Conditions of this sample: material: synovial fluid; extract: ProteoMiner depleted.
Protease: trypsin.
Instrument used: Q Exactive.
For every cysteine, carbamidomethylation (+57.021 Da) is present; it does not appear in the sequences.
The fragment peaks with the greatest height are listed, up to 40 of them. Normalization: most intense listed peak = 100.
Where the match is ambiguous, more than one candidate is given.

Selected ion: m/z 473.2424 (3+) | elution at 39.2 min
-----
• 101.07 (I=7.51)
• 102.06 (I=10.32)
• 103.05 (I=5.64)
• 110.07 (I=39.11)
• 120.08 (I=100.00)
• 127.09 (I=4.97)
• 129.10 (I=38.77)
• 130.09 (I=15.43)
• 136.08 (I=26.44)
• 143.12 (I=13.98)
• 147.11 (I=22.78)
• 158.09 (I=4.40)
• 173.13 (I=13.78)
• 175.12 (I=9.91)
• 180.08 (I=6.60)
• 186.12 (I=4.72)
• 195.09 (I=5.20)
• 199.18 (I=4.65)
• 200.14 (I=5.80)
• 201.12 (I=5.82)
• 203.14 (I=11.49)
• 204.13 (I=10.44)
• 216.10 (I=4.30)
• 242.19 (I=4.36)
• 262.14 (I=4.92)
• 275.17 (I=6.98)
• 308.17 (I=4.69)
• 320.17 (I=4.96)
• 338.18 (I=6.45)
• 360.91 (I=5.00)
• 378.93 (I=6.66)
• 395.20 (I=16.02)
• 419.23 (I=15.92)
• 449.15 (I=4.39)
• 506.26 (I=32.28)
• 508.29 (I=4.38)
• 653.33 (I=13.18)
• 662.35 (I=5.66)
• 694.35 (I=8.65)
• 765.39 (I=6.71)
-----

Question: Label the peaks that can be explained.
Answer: 147.11 is y1, 275.17 is y3, 419.23 is y5, 506.26 is y6, 653.33 is y7, 201.12 is b2, 338.18 is b3, 395.20 is b4, 508.29 is b5, 694.35 is b7, 765.39 is b8, 129.10 is y1-H2O, 130.09 is y1-NH3, 200.14 is y2-H2O, 320.17 is b3-H2O, 173.13 is a2, 195.09 is int(HG), 216.10 is int(SGA), 308.17 is int(LHG), 102.06 is imm. E, 110.07 is imm. H, 120.08 is imm. F

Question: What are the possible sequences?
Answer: SLHGIEGAFSGSGAK [almost certain, 99%]

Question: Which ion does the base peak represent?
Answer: Assignment for m/z 120.08: imm. F, i.e. the immonium ion of phenylalanine.

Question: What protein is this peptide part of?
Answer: Cytosolic non-specific dipeptidase (CNDP2, F7B5P1), residues 315 to 329; it is shared, with other genes numbering 1.